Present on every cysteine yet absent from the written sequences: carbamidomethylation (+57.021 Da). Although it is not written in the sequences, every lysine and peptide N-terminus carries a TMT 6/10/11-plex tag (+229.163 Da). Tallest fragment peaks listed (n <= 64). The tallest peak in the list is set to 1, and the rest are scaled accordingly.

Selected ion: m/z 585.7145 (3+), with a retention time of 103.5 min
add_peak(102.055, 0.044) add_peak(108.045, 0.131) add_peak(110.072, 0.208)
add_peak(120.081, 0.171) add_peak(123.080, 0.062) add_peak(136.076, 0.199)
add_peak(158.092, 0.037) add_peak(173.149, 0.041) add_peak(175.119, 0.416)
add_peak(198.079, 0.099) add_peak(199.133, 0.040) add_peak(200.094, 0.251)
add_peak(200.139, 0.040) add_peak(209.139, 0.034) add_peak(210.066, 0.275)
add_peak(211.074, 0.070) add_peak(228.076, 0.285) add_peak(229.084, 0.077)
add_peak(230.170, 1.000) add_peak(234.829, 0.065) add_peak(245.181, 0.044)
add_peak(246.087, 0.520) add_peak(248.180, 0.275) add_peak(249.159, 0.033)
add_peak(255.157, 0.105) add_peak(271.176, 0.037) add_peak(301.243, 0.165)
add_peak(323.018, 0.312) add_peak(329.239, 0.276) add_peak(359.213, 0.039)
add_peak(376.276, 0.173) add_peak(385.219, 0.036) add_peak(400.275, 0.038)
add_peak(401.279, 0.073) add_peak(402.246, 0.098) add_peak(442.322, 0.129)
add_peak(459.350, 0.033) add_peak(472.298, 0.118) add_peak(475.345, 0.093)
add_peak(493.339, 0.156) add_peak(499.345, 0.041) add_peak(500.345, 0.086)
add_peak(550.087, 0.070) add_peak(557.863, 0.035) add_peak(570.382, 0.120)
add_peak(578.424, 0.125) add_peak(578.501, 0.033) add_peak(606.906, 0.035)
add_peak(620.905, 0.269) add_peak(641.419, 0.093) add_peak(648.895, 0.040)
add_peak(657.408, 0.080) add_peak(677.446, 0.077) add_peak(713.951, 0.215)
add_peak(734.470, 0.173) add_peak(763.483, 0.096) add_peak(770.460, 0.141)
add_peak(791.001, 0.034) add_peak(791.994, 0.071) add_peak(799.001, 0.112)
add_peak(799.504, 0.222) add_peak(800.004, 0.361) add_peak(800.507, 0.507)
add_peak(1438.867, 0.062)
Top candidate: VLQAELKINIR
Probability correct: 90%
Mods: only the fixed ones; Formula: C74[13C]8H145N19[15N]2O20; Calculated mass: 1754.1184 Da; Bond coverage: 9 of 10; Neutral mass: 1754.122 Da
Annotation:
175.119  y1
402.246  y3
493.339  y6^2
557.863  y7^2
657.408  y9^2
713.951  y10^2
329.239  b1
442.322  b2
570.382  b3
641.419  b4
770.460  b5
620.905  b7^2
677.446  b8^2
734.470  b9^2
158.092  y1-NH3
271.176  y2-NH3
385.219  y3-NH3
648.895  y9-NH3^2
301.243  a1
102.055  imm(E)
230.170  cleaved tag

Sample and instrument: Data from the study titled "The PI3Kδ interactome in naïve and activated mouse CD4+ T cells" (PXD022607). The sample analysed here came from Mus musculus. Sample conditions: material: CD4+ T cell blasts; extract: streptavidin affinity purification; mixed: p110δ-AviTag vs control pull-down, unstimulated vs TCR-stimulated. Enzyme: trypsin. Peptides were fragmented with HCD and the spectra were recorded on Q Exactive Plus.